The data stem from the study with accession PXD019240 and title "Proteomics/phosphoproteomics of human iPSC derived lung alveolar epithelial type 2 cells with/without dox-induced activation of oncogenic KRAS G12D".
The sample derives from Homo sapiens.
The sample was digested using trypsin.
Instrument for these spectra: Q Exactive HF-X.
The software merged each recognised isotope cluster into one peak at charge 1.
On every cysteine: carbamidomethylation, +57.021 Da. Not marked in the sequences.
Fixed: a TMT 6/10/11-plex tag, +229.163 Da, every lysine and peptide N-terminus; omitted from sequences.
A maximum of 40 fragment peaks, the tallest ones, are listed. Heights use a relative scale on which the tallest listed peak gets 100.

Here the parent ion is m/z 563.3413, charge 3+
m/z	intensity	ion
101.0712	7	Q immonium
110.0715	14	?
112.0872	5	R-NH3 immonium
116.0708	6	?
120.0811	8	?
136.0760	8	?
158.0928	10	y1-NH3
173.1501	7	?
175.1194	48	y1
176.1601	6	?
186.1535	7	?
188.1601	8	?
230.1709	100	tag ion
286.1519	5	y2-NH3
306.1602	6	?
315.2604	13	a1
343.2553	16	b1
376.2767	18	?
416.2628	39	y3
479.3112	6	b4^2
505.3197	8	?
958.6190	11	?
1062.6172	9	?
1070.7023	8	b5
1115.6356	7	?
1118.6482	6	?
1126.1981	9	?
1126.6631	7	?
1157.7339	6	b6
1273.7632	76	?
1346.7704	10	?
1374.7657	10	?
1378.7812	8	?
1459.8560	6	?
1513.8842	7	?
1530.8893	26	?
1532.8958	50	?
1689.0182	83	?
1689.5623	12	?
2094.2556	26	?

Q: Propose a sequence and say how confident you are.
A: {"IQKELSDLQR": "high"}

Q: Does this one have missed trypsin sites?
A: 1, on the C-terminal side of K3.

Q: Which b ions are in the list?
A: b1, b4, b5 and b6.